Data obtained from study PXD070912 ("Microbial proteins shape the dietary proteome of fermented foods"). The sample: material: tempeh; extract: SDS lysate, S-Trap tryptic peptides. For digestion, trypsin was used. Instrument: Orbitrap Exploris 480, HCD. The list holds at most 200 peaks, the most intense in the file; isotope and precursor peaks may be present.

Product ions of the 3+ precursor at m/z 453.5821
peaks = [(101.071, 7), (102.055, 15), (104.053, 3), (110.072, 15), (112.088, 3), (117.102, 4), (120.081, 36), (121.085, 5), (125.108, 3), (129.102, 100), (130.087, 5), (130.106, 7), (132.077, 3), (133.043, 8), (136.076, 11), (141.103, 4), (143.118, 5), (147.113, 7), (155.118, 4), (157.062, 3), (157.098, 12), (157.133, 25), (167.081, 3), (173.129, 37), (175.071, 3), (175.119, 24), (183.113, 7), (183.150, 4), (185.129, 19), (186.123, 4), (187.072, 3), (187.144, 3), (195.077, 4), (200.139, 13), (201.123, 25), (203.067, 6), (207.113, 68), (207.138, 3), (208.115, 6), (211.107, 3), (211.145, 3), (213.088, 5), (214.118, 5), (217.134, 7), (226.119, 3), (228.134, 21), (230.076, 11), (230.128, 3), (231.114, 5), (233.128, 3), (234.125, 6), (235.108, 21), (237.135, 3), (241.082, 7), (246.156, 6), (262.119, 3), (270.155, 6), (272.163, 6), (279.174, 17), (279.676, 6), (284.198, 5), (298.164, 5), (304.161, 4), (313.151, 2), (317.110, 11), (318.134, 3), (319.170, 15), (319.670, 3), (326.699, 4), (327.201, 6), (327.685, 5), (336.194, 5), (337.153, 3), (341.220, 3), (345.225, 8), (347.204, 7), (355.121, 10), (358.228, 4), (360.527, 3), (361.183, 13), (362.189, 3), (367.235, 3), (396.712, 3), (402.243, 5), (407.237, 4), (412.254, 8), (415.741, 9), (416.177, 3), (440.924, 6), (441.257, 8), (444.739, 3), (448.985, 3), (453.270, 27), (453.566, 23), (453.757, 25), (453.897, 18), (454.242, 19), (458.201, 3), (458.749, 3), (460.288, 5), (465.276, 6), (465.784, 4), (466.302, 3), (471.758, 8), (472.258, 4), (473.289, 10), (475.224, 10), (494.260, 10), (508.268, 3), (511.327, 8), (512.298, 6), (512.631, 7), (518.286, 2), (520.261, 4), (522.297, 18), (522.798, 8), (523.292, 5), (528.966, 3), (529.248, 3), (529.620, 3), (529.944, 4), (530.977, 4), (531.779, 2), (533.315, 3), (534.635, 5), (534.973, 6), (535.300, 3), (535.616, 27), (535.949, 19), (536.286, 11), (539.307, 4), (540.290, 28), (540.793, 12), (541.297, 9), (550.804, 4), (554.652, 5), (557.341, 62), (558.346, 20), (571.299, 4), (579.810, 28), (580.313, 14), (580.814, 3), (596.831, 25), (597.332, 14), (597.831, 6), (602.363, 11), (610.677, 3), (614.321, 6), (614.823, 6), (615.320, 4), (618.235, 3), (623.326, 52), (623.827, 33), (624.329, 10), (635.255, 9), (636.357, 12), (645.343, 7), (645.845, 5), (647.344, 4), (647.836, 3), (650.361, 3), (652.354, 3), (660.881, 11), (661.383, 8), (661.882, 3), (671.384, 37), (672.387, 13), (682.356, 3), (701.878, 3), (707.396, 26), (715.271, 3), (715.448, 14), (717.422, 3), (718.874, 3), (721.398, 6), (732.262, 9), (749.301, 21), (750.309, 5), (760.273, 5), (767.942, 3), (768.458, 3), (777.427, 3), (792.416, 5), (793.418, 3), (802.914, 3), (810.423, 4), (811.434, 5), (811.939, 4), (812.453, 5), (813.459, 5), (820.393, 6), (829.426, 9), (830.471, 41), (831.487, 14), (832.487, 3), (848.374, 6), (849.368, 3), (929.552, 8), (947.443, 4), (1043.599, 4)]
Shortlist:
1. LSDNVDLEKVAR (0.99)
PTMs: none
Formula: C57H99N17O21
Error: +3.2 ppm
Explained intensity: 22%
Bond coverage: 10 of 11
Precursor neutral mass: 1357.724 Da
Order not shown by the fragments: E8-K9
Marked peaks: y11++ (623.33); y7+ (830.47); a2+ (173.13); y11++ iso1 (623.83); y10++ (579.81); b2+ (201.12); y1+ (175.12); y9++ (522.30); imm(E) (102.06); y10++ iso1 (580.31); y6+ (715.45); y5+ (602.36); internal SDN (317.11); y11++ iso2 (624.33); y7++ (415.74); y9++ iso1 (522.80); y3+ (345.23); y8+ (929.55); b2-H2O+ (183.11); y11-H2O++ iso1 (614.82); y11-H2O++ (614.32); y2+ (246.16); y8++ (465.28); y6++ (358.23); y11-H2O++ iso2 (615.32); y10-NH3++ (571.30); internal SDNV (416.18); imm(R-NH3) (112.09); y10++ iso2 (580.81)
Apparently also in the isolation window: ALVQVVNC[+57.0215]NGER [z=3] - b2+ (185.13); b3+ (284.20); y2+ (304.16); y3+ (361.18); b4+ (412.25); y4+ (475.22); b5+ (511.33); y5+ (635.26); y6+ (749.30); y7+ (848.37); y8+ (947.44)